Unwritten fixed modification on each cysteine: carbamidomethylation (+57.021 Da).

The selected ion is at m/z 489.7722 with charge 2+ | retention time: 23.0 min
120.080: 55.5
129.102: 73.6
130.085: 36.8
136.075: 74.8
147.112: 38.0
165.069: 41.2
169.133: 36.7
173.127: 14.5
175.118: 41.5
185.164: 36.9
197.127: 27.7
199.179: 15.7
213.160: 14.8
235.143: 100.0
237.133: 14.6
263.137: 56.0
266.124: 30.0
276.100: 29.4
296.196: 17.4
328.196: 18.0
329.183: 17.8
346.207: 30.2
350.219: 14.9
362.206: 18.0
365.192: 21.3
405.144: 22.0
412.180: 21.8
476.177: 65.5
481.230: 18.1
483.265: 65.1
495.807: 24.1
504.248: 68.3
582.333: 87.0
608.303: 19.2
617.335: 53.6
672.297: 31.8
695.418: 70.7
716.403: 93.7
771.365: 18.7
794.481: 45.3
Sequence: YVVIGANSR (0.98)
Calculated monoisotopic mass: 977.5294 Da
Mass error: +0.4 ppm
Backbone bonds with an ion: 4 of 8
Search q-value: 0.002
Protein: HP domain-containing protein (viln-1, P91041)
Position in protein: 647-655
Organism: Caenorhabditis elegans
Measured neutral mass: 977.530 Da
Stretches of unproven order: Y1-V2, G5-S8
Ion assignments: 136.08 (imm Y) | 175.12 (y1) | 235.14 (a2) | 263.14 (b2) | 362.21 (b3) | 504.25 (y5) | 617.34 (y6) | 716.40 (y7)

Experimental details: This one is from Caenorhabditis elegans. Conditions of this sample: material: embryos; treatment: heat stress (26 °C); extract: GFP-Trap immunoprecipitation. The sample was digested using trypsin. For these measurements the instrument was Orbitrap Exploris 480 and fragmentation was done by HCD.